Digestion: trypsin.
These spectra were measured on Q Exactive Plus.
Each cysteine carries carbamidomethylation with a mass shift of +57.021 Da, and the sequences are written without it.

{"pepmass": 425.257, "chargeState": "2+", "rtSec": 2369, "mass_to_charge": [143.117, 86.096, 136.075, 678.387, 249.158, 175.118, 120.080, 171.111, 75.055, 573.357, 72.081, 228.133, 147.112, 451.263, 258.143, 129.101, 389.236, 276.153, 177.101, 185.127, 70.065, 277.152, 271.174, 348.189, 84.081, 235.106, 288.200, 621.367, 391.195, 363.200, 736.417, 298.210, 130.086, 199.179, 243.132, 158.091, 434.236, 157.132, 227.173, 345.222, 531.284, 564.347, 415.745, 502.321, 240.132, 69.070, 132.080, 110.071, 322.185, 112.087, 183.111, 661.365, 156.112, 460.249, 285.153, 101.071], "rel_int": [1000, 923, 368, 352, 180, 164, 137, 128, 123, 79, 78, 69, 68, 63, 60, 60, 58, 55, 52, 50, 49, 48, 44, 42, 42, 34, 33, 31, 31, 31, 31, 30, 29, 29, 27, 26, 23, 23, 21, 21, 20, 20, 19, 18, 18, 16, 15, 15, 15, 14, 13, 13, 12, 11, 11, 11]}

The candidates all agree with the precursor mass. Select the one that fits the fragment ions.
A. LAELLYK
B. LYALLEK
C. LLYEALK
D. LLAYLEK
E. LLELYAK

B: LYALLEK. Number of matched b and y ions: 3 for A, 8 for B, 3 for C, 6 for D and 3 for E.

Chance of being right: 0.98
Peak annotations: [(86.10, "immonium L/I"), (136.08, "immonium Y"), (249.16, "a2"), (573.36, "y5"), (147.11, "y1"), (258.14, "y2-H2O"), (129.10, "y1-H2O"), (389.24, "y3"), (276.15, "y2"), (277.15, "b2"), (348.19, "b3"), (84.08, "immonium K-NH3"), (736.42, "y6"), (298.21, "int ALL"), (130.09, "y1-NH3"), (502.32, "y4")]
Probably co-isolated: GIGGLYIR, charge 2, m/z 424.75; its peaks: b2 171.11, y1 175.12, b3 228.13, b4 285.15, y2 288.20, y3 451.26, y4 564.35, y5 621.37, y6 678.39